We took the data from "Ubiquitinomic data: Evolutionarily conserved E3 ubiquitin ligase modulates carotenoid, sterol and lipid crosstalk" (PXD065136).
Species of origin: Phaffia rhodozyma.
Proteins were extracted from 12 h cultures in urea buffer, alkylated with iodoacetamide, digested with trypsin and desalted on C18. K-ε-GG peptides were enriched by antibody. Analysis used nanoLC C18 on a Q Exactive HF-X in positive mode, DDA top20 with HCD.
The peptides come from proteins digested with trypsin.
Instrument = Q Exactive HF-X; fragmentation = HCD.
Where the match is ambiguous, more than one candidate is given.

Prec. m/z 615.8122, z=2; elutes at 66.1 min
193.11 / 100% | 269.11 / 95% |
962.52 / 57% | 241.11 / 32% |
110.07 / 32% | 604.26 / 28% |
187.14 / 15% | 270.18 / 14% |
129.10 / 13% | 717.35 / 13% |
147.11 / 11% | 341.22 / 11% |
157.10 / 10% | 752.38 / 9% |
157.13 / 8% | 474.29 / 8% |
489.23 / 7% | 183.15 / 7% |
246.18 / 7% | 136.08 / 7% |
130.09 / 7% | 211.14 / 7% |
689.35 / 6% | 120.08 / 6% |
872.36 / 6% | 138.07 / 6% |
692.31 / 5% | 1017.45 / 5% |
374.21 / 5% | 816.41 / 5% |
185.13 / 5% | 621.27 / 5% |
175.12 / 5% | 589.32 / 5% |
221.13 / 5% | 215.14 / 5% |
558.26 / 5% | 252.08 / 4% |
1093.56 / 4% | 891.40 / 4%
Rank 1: HMPIYDDIVK
Estimated confidence: secure
Mods: none; Protein match: Adenosine kinase (A0A0F7SSE1); Protein positions: 41-50
Labelled peaks:
| m/z | ion |
|---|---|
| 147.11 | y1 |
| 246.18 | y2 |
| 474.29 | y4 |
| 589.32 | y5 |
| 752.38 | y6 |
| 962.52 | y8 |
| 1093.56 | y9 |
| 269.11 | b2 |
| 872.36 | b7 |
| 129.10 | y1-H2O |
| 130.09 | y1-NH3 |
| 241.11 | a2 |
| 183.15 | int PI-CO |
| 211.14 | int PI |
| 374.21 | int PIY |
| 489.23 | int PIYD |
| 604.26 | int PIYDD |
| 717.35 | int PIYDDI |
| 110.07 | H immonium |
| 136.08 | Y immonium |